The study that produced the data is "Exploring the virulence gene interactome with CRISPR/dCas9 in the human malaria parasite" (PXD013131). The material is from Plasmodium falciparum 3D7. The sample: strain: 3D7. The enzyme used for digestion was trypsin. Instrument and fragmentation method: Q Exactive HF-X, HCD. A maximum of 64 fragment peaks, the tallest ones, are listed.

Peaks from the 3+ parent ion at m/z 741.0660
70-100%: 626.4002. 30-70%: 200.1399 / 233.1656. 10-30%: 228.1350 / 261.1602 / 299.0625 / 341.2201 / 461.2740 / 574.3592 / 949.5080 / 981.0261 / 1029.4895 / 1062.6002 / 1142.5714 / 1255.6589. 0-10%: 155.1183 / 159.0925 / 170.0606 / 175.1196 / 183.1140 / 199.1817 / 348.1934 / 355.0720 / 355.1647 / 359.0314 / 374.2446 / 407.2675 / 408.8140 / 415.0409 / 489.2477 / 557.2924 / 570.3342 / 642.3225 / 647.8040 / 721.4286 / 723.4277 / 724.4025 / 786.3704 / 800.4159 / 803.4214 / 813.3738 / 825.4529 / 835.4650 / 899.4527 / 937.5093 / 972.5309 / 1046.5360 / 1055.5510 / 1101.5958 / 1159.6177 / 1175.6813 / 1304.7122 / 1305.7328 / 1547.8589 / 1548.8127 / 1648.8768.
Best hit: IFSGPATDKEIINNFISNIK (prob. 99%)
PTMs: none
Molecular formula: C101H161N25O31
Calculated monoisotopic mass: 2220.1790 Da
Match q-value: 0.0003
Precursor neutral mass: 2220.176 Da
Stretches of unproven order: I1-F2, G4-A6, D8-K9, N18-K20
Ions assigned:
y3 +NIK: 374.2446
y4 +S: 461.2740
y5 +I: 574.3592
y6 +F: 721.4286
y7 +N: 835.4650
y8 +N: 949.5080
y9 +I: 1062.6002
y10 +I: 1175.6813
y11 +E: 1304.7122
y13 +DK: 1547.8589
y14 +T: 1648.8768
y17++ +GPA: 937.5093
y18++ +S: 981.0261
b2 +IF: 261.1602
b3 +S: 348.1934
b10: 1046.5360
b11 +I: 1159.6177
y18-NH3++: 972.5309
b9-H2O: 899.4527
b10-NH3: 1029.4895
b11-NH3: 1142.5714
b12-NH3: 1255.6589
a2: 233.1656
int(IN-CO): 200.1399
int(IN): 228.1350
int(IIN): 341.2201
int(INNF): 489.2477